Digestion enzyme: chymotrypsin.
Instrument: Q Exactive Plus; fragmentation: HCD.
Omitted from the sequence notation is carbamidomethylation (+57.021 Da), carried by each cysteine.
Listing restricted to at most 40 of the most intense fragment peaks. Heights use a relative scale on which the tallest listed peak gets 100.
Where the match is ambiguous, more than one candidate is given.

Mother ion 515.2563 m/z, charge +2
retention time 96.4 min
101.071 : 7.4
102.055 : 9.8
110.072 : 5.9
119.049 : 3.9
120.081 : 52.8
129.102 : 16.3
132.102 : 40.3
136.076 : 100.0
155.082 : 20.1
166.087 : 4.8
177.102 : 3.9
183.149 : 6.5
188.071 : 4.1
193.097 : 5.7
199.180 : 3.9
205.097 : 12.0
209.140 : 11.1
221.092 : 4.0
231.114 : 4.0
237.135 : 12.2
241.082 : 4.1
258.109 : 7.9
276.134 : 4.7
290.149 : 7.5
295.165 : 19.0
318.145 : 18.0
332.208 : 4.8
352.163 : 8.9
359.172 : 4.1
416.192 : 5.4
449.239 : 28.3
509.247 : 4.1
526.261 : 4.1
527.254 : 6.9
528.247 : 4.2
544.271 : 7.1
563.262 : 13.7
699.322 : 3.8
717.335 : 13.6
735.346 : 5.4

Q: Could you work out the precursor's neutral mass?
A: Take the m/z, subtract 1.00728, multiply what remains by 2, and you get 1028.498 Da.

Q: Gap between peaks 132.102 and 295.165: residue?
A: Observed difference: 163.063. Matching residue: tyrosine (Y). Residue mass: 163.063.

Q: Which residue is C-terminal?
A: L/I (leucine or isoleucine).

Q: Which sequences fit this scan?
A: FGFAGTPGYL (prob. 0.99)

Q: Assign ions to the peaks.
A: {"136.076": "immonium Y", "120.081": "immonium F", "132.102": "y1", "449.239": "y4", "155.082": "PG internal", "295.165": "y2", "318.145": "PGY internal", "563.262": "b6-H2O", "717.335": "b8-H2O", "205.097": "b2", "352.163": "b3", "193.097": "GY-CO internal", "735.346": "b8", "276.134": "GFA internal", "221.092": "GY internal", "177.102": "a2"}

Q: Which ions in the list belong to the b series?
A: b2, b3 and b8.

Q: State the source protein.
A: Calcium/calmodulin-dependent protein kinase type II subunit beta (CAMK2B, Q13554), residues 172 to 181; it is shared, with other genes numbering 3.

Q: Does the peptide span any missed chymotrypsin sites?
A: 3 (after F1, F3 and Y9).

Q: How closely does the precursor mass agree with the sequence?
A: Calculated m/z: 515.2556; error: +1.3 ppm.